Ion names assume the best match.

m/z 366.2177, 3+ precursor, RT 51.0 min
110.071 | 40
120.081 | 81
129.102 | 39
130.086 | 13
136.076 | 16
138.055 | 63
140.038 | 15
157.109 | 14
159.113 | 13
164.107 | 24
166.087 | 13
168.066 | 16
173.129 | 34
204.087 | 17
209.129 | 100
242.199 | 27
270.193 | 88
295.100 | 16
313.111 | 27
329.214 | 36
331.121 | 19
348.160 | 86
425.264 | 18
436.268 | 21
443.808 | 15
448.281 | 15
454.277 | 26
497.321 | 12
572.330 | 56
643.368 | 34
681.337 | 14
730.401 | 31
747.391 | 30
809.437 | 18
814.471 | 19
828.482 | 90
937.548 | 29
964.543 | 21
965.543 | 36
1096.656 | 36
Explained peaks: 110.07: Imm-H, 120.08: Imm-F, 242.20: a2, 270.19: b2, 425.26: y3, 436.27: b4-H2O, 454.28: b4, 572.33: y4, 643.37: y5, 730.40: y6, 809.44: y7-H2O, 828.48: b7, 937.55: a8, 965.54: b8
Rank 1: RIPSAFRHL 99%
Modified residues: none
Mass error: +1.0 ppm
Share of listed intensity explained: 45%
Bond coverage: 7 of 8
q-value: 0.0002
Protein: Transmembrane protein 135 (TMEM135, Q86UB9)
Position in protein: 273-281
Precursor neutral mass: 1095.631 Da
Residues the ladder does not order: R1-I2

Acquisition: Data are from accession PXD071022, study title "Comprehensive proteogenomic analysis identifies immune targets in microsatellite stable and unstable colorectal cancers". Origin (species): Homo sapiens. Conditions of this sample: material: primary tumor tissue (colon); clinical group: colorectal adenocarcinoma; extract: HLA class I peptides (W6/32 immunoprecipitation). Data were acquired on peptides that had not been treated with a protease. The mass spectrometer used for acquisition was Orbitrap Ascend.